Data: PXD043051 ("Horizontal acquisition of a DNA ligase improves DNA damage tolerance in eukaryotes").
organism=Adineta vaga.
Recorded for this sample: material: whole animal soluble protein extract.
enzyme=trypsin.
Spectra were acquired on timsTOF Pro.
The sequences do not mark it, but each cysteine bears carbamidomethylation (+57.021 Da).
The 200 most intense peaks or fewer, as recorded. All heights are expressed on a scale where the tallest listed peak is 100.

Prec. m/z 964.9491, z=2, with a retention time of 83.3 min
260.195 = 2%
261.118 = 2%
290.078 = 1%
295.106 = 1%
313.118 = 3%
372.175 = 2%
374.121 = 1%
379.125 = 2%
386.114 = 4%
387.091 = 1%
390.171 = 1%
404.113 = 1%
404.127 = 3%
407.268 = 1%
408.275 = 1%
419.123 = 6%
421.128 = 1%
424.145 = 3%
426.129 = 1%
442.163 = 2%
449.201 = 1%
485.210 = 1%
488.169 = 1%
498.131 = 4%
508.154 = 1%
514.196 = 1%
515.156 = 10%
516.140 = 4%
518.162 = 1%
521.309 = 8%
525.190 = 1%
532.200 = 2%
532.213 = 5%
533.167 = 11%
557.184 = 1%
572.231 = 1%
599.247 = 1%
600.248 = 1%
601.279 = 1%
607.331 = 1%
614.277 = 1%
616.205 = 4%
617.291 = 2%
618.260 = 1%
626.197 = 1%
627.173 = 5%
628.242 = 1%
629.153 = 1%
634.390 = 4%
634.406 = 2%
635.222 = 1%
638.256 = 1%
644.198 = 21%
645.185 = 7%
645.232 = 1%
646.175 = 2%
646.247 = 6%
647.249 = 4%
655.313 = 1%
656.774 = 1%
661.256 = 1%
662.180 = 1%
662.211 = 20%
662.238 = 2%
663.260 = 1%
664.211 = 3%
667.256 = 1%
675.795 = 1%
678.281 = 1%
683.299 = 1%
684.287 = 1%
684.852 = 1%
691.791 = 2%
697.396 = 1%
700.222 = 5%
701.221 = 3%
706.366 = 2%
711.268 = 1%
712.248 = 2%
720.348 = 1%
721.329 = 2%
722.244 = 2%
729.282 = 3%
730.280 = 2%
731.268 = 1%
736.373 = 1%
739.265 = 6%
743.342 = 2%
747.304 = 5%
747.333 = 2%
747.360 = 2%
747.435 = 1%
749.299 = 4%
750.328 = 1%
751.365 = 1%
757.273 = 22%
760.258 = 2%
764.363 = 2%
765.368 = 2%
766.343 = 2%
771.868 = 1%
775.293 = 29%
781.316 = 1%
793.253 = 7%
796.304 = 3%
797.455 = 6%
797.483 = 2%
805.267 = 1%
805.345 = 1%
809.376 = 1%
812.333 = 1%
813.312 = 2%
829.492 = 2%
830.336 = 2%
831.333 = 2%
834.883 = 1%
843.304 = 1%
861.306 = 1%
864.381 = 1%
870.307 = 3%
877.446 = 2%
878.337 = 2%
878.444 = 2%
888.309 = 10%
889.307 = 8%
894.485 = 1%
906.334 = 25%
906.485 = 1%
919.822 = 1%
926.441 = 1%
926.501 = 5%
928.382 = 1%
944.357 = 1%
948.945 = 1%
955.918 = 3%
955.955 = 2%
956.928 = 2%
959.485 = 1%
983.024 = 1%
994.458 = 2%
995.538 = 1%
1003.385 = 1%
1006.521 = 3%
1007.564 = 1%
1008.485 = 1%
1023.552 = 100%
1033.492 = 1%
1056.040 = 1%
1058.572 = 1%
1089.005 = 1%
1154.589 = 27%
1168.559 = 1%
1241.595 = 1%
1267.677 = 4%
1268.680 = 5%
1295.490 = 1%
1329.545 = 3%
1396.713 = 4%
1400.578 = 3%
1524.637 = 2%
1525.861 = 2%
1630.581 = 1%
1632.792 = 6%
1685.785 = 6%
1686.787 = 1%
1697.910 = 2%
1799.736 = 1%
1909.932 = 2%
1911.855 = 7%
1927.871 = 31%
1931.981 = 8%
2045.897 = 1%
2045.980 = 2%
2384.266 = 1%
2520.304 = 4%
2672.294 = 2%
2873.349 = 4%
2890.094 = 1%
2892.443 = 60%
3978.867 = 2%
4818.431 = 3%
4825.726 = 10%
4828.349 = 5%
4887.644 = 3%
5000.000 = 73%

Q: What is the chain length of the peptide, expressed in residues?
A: A total of 15 residues.

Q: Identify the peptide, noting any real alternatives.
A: ENCEELMPEYLNFIK
Assignment confidence: near certain, 99%

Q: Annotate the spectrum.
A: 260.195 y2 +IK, 407.268 y3 +F, 521.309 y4 +N, 634.390 y5 +L, 797.455 y6 +Y, 926.501 y7 +E, 1023.552 y8 +P, 1154.589 y9 +M, 1267.677 y10 +L, 1396.713 y11 +E, 1685.785 y13 +CE, 404.127 b3 +ENC, 533.167 b4 +E, 662.211 b5 +E, 775.293 b6 +L, 906.334 b7 +M, 1003.385 b8 +P, 1295.490 b10 +EY, 1006.521 y8-NH3, 834.883 y13-NH3(2+), 386.114 b3-H2O, 387.091 b3-NH3, 515.156 b4-H2O, 516.140 b4-NH3, 644.198 b5-H2O, 645.185 b5-NH3, 757.273 b6-H2O, 747.304 a6, 878.337 a7, 372.175 internal EEL, 419.123 internal CEE, 617.291 internal PEYLN, 764.363 internal PEYLNF, 408.275 y3 isotope, 765.368 internal PEYLNF isotope, 1268.680 y10 isotope, 1686.787 y13 isotope

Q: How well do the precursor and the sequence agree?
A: By calculation the m/z is 964.9421, which means an error of +7.3 ppm.